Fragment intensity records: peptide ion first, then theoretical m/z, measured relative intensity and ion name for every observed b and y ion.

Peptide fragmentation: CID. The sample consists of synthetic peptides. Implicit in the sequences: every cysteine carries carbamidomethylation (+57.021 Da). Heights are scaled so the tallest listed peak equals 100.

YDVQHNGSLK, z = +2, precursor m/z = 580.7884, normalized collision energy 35
1014.464 / 16 b9
997.506 / 9 y9
901.380 / 7 b8
882.479 / 19 y8
814.348 / 4 b7
783.411 / 37 y7
757.326 / 8 b6
655.352 / 87 y6
643.283 / 15 b5
518.293 / 34 y5
507.736 / 1 b9^2+
506.225 / 7 b4
499.257 / 25 y9^2+
441.743 / 100 y8^2+
404.250 / 9 y4
392.209 / 3 y7^2+
379.167 / 2 b6^2+
378.166 / 11 b3
347.229 / 3 y3
328.180 / 4 y6^2+
279.098 / 23 b2
260.197 / 3 y2

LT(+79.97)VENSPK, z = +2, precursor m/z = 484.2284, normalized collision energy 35
854.366 / 23 y7
821.344 / 23 b7
724.291 / 15 b6
673.352 / 100 y6
637.259 / 10 b5
574.283 / 74 y5
523.216 / 12 b4
445.241 / 26 y4
427.686 / 36 y7^2+
394.174 / 6 b3
337.179 / 6 y6^2+
331.198 / 18 y3
295.105 / 30 b2
244.166 / 18 y2
147.113 / 17 y1

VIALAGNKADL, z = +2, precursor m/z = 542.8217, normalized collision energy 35
953.541 / 42 b10
872.484 / 53 y9
838.515 / 56 b9
801.446 / 22 y8
767.477 / 9 b8
688.362 / 61 y7
639.382 / 6 b7
617.325 / 88 y6
560.304 / 9 y5
525.340 / 52 b6
493.287 / 13 y10^2+
477.274 / 100 b10^2+
468.318 / 57 b5
446.261 / 5 y4
436.745 / 7 y9^2+
419.761 / 5 b9^2+
401.227 / 2 y8^2+
397.281 / 25 b4
384.242 / 6 b8^2+
318.166 / 3 y3
284.197 / 30 b3
247.129 / 25 y2
213.160 / 19 b2

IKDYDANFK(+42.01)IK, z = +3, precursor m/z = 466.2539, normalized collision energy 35
967.452 / 2 b8
877.478 / 2 y7
820.384 / 15 b7
762.451 / 4 y6
706.341 / 30 b6
691.414 / 46 y5
642.335 / 20 y10^2+
635.304 / 29 b5
625.824 / 24 b10^2+
578.288 / 44 y9^2+
577.371 / 93 y4
569.282 / 23 b9^2+
520.277 / 5 b4
484.230 / 18 b8^2+
439.243 / 5 y7^2+
430.302 / 100 y3
410.695 / 58 b7^2+
381.729 / 14 y6^2+
353.674 / 74 b6^2+
346.211 / 57 y5^2+
318.155 / 28 b5^2+
289.189 / 20 y4^2+
260.197 / 36 y2
242.186 / 9 b2
147.113 / 18 y1

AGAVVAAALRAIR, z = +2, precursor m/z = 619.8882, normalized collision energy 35
1064.657 / 100 b12
1039.673 / 7 y10
951.573 / 23 b11
940.605 / 21 y9
880.536 / 28 b10
841.537 / 35 y8
770.500 / 19 y7
724.435 / 5 b9
699.462 / 40 y6
628.425 / 7 y5
611.351 / 37 b8
584.370 / 19 y12^2+
555.859 / 12 y11^2+
540.314 / 12 b7
532.832 / 33 b12^2+
520.340 / 23 y10^2+
515.341 / 9 y4
476.290 / 7 b11^2+
470.806 / 21 y9^2+
469.277 / 19 b6
440.772 / 2 b10^2+
421.272 / 12 y8^2+
398.240 / 16 b5
385.753 / 7 y7^2+
359.240 / 23 y3
350.235 / 5 y6^2+
299.171 / 40 b4
288.203 / 12 y2
200.103 / 16 b3
175.119 / 7 y1

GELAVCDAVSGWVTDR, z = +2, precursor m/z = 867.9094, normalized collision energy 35
1560.700 / 8 b15
1445.673 / 6 b14
1435.663 / 6 y13
1364.626 / 27 y12
1344.625 / 33 b13
1265.558 / 69 y11
1245.557 / 27 b12
1105.527 / 25 y10
1059.478 / 12 b11
1002.456 / 42 b10
990.500 / 17 y9
919.463 / 27 y8
915.424 / 46 b9
839.399 / 15 y15^2+
820.395 / 100 y7
816.356 / 19 b8
774.877 / 21 y14^2+
745.319 / 12 b7
733.363 / 63 y6
718.335 / 8 y13^2+
682.817 / 8 y12^2+
676.341 / 17 y5
633.283 / 4 y11^2+
630.292 / 8 b6
553.267 / 4 y10^2+
490.262 / 29 y4
470.261 / 13 b5
460.235 / 2 y8^2+
391.194 / 19 y3
371.193 / 8 b4
300.155 / 6 b3
290.146 / 4 y2

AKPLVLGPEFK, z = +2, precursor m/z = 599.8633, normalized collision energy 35
1052.614 / 3 b10
999.587 / 100 y9
905.545 / 5 b9
902.535 / 3 y8
789.451 / 9 y7
690.382 / 12 y6
679.450 / 4 b7
622.429 / 9 b6
577.298 / 20 y5
564.345 / 4 y10^2+
526.811 / 1 b10^2+
520.277 / 4 y4
509.345 / 5 b5
500.297 / 41 y9^2+
423.224 / 3 y3
395.229 / 1 y7^2+
297.192 / 4 b3
294.181 / 3 y2
200.139 / 10 b2

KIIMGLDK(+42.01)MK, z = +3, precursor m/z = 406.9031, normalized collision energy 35
941.549 / 1 b8
733.391 / 11 y6
676.370 / 2 y5
656.416 / 14 b6
563.286 / 100 y4
545.804 / 3 y9^2+
543.332 / 73 b5
536.798 / 9 b9^2+
489.262 / 5 y8^2+
486.311 / 18 b4
471.278 / 24 b8^2+
448.259 / 17 y3
432.720 / 12 y7^2+
386.225 / 11 b7^2+
367.199 / 16 y6^2+
355.270 / 27 b3
338.689 / 19 y5^2+
328.712 / 38 b6^2+
282.147 / 20 y4^2+
278.153 / 18 y2
272.170 / 6 b5^2+
243.659 / 3 b4^2+
242.186 / 5 b2
224.633 / 5 y3^2+
147.113 / 7 y1

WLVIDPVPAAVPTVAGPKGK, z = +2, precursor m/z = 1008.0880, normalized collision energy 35
1616.937 / 5 y17
1529.873 / 1 b15
1503.853 / 24 y16
1458.836 / 3 b14
1388.826 / 100 y15
1291.773 / 5 y14
1192.705 / 90 y13
1161.667 / 9 b11
1095.652 / 4 y12
1062.598 / 3 b10
1024.615 / 6 y11
991.561 / 2 b9
953.578 / 9 y10
935.035 / 2 b19^2+
920.524 / 3 b8
915.048 / 1 y19^2+
858.506 / 12 y18^2+
854.509 / 39 y9
823.471 / 19 b7
808.972 / 8 y17^2+
757.457 / 2 y8
752.430 / 9 y16^2+
724.403 / 3 b6
694.917 / 19 y15^2+
656.409 / 2 y7
627.350 / 16 b5
596.856 / 17 y13^2+
557.341 / 5 y6
512.811 / 2 y11^2+
512.323 / 4 b4
486.303 / 3 y5
429.282 / 1 y4
399.239 / 12 b3
300.171 / 7 b2

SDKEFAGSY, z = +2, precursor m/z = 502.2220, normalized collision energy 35
916.405 / 2 y8
822.363 / 100 b8
801.378 / 37 y7
735.331 / 33 b7
678.309 / 72 b6
673.283 / 12 y6
607.272 / 53 b5
544.240 / 13 y5
460.204 / 13 b4
458.706 / 2 y8^2+
411.685 / 16 b8^2+
401.193 / 1 y7^2+
397.172 / 35 y4
339.658 / 5 b6^2+
331.161 / 6 b3
326.135 / 35 y3
269.113 / 29 y2
203.066 / 14 b2
182.081 / 72 y1

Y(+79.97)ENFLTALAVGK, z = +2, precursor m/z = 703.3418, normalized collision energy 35
1259.571 / 4 b11
1202.549 / 79 b10
1103.481 / 31 b9
1033.604 / 54 y10
1032.444 / 39 b8
919.360 / 45 b7
848.323 / 20 b6
772.493 / 71 y8
747.275 / 59 b5
659.409 / 100 y7
634.191 / 57 b4
581.827 / 1 y11^2+
558.361 / 49 y6
517.306 / 2 y10^2+
487.122 / 34 b3
374.240 / 49 y4
373.080 / 23 b2
303.203 / 22 y3
204.134 / 13 y2

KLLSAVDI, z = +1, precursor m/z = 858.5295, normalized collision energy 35
730.435 / 6 y7
727.435 / 100 b7
617.350 / 7 y6
612.408 / 93 b6
513.340 / 30 b5
504.266 / 1 y5
442.302 / 5 b4
417.234 / 2 y4
355.270 / 11 b3
346.197 / 1 y3

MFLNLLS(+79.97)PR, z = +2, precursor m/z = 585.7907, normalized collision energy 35
1039.534 / 8 y8
899.410 / 12 b7
892.465 / 80 y7
779.381 / 56 y6
732.411 / 40 b6
665.338 / 26 y5
619.327 / 41 b5
552.254 / 95 y4
520.270 / 12 y8^2+
506.243 / 20 b4
446.736 / 8 y7^2+
439.170 / 100 y3
392.200 / 22 b3
390.194 / 1 y6^2+
333.173 / 1 y5^2+
279.116 / 41 b2
272.172 / 46 y2
175.119 / 3 y1

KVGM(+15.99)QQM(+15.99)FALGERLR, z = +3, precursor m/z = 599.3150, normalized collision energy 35
835.380 / 45 b7
834.421 / 82 y14^2+
811.413 / 18 b14^2+
784.887 / 91 y13^2+
756.377 / 9 y12^2+
682.859 / 9 y11^2+
573.347 / 100 y4